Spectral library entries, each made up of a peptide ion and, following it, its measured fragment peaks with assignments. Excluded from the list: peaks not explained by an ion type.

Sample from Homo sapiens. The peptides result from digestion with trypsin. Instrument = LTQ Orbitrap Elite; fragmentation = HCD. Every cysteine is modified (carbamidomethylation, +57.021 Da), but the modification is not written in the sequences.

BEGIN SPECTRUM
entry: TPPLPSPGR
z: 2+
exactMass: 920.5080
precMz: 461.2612
peak_mz;height;annotation
127.086;0.01;int(PG-28)
155.081;0.04;int(PG)
171.113;0.41;a2
175.120;0.07;y1
183.149;0.12;int(PL-28)
195.111;0.02;int(PP)
199.108;0.15;b2
211.144;0.06;int(PL)
257.144;0.03;y5^2
278.149;0.04;b3-18
296.160;0.06;b3
308.197;0.04;int(PPL)
312.165;0.04;y3-17
329.192;0.03;y3
362.210;0.04;y7^2
381.250;0.01;a4
391.234;0.02;b4-18
409.242;0.03;b4
410.737;0.35;y8^2
416.225;0.03;y4
496.250;0.04;y5-17
513.278;0.57;y5
626.365;0.09;y6
706.386;0.02;y7-17
723.414;1.00;y7
END SPECTRUM
Confidence: 99%

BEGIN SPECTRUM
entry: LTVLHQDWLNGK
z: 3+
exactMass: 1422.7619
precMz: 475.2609
peak_mz;height;annotation
129.102;0.33;y1-18
147.113;0.27;y1
173.128;0.51;int(TV-28)
187.144;0.59;a2
201.123;0.48;int(TV)
204.134;0.71;y2
318.175;0.70;y3
431.257;0.23;y4
499.245;1.00;y8^2
555.785;0.40;y9^2
617.333;0.35;y5
732.365;0.35;y6
860.426;0.29;y7
997.477;0.48;y8
END SPECTRUM
Confidence: 99%

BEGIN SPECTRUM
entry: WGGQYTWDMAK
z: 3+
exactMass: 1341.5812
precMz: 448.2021
peak_mz;height;annotation
129.102;0.33;y1-18
130.086;0.25;y1-17
136.075;1.00;imm Y
147.112;0.36;y1
159.091;0.75;imm W
218.150;0.20;y2
243.108;0.09;int(GGQ)
244.106;0.10;b2
301.128;0.12;b3
349.189;0.22;y3
412.160;0.15;b4-17
429.186;0.17;b4
464.216;0.29;y4
650.289;0.28;y5
END SPECTRUM
Confidence: 99%

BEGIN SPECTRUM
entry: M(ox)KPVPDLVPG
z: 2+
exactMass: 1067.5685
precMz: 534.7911
peak_mz;height;annotation
169.134;0.02;int(PV-28)
173.092;1.00;y2
197.128;0.02;int(PV)
212.139;0.01;b2-64
213.088;0.02;int(PD)
272.160;0.01;y3
276.137;0.04;b2
326.171;0.07;int(PDL)
399.218;0.01;b7^2
409.206;0.02;int(PVPD)
425.240;0.09;int(VPDL)
444.264;0.01;a4
472.257;0.04;b4
522.294;0.05;int(PVPDL)
621.359;0.05;int(PVPDLV)
684.336;0.05;b6
733.420;0.03;b7-64
769.425;0.02;a7
797.426;0.10;b7
868.501;0.02;a8
878.466;0.01;b8-18
896.490;0.07;b8
END SPECTRUM
Confidence: 98%